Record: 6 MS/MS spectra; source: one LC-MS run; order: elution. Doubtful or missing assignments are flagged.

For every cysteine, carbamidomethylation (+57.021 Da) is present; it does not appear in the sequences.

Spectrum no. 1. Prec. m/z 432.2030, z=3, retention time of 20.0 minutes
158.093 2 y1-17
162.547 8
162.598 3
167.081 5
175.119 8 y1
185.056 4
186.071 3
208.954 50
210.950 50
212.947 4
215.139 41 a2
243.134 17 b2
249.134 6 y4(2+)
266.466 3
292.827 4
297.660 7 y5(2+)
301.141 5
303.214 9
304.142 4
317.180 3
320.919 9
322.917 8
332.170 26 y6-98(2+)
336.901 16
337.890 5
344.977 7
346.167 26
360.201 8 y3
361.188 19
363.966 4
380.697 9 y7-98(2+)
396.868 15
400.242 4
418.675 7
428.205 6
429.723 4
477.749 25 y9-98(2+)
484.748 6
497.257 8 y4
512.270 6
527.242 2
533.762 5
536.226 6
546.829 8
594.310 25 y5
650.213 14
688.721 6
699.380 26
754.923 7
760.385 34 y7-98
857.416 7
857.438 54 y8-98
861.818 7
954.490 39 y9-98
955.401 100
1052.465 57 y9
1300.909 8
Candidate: LEPPPS(+79.97)PHANR
Match probability: 99%
Precursor mass error: +0.4 ppm; Bond coverage: 5 of 10

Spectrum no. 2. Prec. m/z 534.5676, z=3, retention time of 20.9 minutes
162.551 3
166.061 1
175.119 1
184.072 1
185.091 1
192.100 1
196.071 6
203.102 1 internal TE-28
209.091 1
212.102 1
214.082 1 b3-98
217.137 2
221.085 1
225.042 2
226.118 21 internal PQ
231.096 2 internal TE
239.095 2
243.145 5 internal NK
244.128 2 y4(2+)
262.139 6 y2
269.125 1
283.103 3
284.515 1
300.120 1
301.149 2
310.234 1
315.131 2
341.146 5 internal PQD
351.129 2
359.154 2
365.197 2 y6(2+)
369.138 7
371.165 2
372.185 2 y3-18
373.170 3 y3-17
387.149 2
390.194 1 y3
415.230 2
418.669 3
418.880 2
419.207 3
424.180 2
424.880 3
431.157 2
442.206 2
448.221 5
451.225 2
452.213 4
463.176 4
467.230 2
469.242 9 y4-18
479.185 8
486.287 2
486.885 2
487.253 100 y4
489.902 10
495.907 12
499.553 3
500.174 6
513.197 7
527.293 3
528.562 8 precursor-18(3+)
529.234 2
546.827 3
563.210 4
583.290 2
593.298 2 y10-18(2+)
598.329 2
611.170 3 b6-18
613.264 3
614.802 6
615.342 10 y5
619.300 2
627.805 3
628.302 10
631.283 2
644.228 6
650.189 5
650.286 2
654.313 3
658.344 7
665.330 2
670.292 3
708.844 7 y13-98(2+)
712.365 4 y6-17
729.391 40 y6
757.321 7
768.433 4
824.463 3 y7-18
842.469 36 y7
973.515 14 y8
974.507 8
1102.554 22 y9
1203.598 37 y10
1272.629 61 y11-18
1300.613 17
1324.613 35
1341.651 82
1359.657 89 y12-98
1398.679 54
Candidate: SGS(+79.97)STEMLNKPQDK
Match probability: 50%
Close rivals: S(+79.97)GSSTEMLNKPQDK - 20%; SGSS(+79.97)TEMLNKPQDK - 15%; SGSST(+79.97)EMLNKPQDK - 10%
Positional isomers that this scan does not fully resolve.

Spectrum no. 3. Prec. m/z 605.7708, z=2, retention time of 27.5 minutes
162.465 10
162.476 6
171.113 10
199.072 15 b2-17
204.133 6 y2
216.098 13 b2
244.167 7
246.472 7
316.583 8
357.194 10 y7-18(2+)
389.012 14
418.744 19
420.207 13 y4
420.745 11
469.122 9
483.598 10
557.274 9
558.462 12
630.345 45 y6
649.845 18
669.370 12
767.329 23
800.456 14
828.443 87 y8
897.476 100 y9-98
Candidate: SQS(+79.97)PTPLSEGK
Match probability: 99%
Precursor mass error: -0.7 ppm; Bond coverage: 5 of 10

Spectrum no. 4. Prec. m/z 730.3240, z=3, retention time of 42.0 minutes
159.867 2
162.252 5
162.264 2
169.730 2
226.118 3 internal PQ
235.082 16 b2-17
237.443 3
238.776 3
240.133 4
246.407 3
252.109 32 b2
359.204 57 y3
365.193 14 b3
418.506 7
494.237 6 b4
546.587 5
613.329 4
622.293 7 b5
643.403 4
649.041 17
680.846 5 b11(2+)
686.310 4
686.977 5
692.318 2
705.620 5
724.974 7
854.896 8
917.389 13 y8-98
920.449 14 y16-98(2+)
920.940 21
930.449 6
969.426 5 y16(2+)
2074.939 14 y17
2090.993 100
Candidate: NHLEQKPQAQWGS(+79.97)MDPSR
Match probability: 90%
Precursor mass error: -0.9 ppm; Bond coverage: 7 of 17

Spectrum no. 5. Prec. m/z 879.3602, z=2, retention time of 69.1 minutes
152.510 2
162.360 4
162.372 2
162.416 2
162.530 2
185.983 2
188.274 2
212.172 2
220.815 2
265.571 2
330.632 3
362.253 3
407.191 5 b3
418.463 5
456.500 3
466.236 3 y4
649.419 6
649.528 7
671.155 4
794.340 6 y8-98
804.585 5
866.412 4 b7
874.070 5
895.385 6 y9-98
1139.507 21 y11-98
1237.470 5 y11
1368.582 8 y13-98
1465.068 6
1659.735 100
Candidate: YKDNPFTS(+79.97)GDSFGSR
Match probability: 45%
Close rivals: YKDNPFTSGDS(+79.97)FGSR - 40%; YKDNPFTSGDSFGS(+79.97)R - 5%
Positional isomers that this scan does not fully resolve.

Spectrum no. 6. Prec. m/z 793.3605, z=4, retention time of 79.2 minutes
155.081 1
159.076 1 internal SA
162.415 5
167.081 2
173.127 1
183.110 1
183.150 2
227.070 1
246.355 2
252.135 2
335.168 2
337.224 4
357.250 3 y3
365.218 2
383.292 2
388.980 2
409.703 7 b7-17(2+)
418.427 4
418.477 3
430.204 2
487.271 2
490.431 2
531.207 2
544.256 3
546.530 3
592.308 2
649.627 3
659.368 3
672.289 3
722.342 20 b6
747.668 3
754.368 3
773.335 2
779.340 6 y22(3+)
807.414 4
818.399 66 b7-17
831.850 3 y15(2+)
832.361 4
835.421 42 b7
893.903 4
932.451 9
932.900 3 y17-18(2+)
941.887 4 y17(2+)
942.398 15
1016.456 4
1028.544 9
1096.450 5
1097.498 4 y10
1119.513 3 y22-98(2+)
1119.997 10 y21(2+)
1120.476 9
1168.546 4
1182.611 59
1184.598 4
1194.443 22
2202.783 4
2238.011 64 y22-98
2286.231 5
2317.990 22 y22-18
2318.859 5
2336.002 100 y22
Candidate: KYSDVEIPPSATGYSYAEDSDSGARS(+79.97)PLK
Match probability: 60%
Close rivals: KYSDVEIPPSATGYSYAEDSDS(+79.97)GARSPLK - 15%; KYSDVEIPPSATGYSYAEDS(+79.97)DSGARSPLK - 10%
Positional isomers that this scan does not fully resolve.

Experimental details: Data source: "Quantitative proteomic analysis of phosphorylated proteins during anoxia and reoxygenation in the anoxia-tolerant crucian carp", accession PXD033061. The sample is from Carassius carassius. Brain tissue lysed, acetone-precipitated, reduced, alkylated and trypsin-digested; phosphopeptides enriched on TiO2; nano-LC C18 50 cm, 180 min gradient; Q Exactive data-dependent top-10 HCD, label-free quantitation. Digest: trypsin. Acquired on Q Exactive.